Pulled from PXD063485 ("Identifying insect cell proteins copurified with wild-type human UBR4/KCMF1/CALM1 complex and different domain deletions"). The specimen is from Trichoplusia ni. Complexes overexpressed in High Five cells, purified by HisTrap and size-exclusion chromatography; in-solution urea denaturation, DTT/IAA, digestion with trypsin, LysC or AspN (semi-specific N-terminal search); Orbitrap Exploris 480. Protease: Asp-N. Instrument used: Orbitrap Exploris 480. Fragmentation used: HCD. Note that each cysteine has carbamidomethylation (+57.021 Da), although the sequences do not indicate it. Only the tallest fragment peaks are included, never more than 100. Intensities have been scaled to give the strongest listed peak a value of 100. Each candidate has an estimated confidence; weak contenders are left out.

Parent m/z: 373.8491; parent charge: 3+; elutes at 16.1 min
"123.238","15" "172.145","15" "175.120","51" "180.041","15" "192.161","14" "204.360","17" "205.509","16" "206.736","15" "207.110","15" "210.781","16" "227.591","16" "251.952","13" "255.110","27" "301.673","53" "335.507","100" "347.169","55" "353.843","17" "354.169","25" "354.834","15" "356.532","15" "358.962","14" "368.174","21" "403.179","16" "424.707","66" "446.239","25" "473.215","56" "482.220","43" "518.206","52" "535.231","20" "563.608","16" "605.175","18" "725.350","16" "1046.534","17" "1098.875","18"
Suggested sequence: DRMDRVGDR
Assignment confidence: 99%
Modifications: none | Molecular formula: C42H74N18O16S | Bond coverage: 7 of 8 | Protein: Protein PRRC2C-like (LOC113493000, A0A7E5VE28) | Residues: 372-380 | Species: Trichoplusia ni | Order taken from the database: G7-D8
Matched peaks: y1 (175.120); b2-NH3 (255.110); y5 2+ (301.673); y8 3+ (335.507); y3 (347.169); prec-NH3 3+ (368.174); b3 (403.179); y7 2+ (424.707); y4 (446.239); b8 2+ (473.215); b4 (518.206)